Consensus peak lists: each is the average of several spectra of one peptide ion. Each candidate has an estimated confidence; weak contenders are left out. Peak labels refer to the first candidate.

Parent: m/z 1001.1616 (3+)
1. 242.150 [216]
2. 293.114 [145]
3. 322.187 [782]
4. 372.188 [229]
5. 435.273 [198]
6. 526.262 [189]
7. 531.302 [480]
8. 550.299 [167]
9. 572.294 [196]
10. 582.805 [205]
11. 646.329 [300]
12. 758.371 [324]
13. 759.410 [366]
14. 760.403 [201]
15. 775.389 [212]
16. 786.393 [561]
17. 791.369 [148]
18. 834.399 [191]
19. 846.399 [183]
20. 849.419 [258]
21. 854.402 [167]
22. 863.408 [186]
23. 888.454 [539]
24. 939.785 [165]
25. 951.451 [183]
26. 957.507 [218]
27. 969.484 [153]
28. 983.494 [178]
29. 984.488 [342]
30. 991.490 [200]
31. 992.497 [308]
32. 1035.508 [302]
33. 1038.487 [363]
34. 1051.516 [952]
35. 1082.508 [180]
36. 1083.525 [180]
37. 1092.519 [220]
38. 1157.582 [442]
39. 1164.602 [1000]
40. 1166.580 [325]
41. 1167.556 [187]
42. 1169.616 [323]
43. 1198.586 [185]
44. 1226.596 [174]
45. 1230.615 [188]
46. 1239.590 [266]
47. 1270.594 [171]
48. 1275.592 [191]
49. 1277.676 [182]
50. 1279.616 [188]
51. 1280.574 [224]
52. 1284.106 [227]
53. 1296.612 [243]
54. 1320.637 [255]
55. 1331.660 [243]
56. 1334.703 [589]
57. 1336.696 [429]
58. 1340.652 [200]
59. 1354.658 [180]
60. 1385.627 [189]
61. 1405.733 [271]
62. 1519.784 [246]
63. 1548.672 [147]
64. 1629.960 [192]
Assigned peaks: 242.150 is AGI internal, 293.114 is YE internal, 322.187 is b3, 435.273 is b4, 526.262 is y8²⁺, 531.302 is y4, 550.299 is b5, 582.805 is y9²⁺, 646.329 is y5, 759.410 is y6, 760.403 is y13²⁺, 834.399 is b15²⁺, 849.419 is b8, 888.454 is y7, 939.785 is y24³⁺, 1035.508 is b9, 1051.516 is y8, 1092.519 is b10, 1164.602 is y9, 1226.596 is y21²⁺, 1239.590 is b11, 1275.592 is y22-NH3²⁺, 1277.676 is y10, 1284.106 is y22²⁺, 1296.612 is b12, 1331.660 is y23-H2O²⁺, 1334.703 is y11, 1340.652 is y23²⁺, 1405.733 is y12, 1519.784 is y13
What it could be: {"IAHLN[+0.9840]GNQWGFGWNAGILYELDKNNR": 0.98}
PTMs: deamidation on N5; Calculated mass: 3000.4631 Da; Explained intensity: 54%; From protein: Long-chain fatty acid transport protein (fadL, P10384); Position in protein: 222-247; Taxon: Escherichia coli; Residues whose order the peaks leave open: I1-A2, G6-Q8, K23-R26

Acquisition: Species sampled: Escherichia coli. Dissociation method: HCD.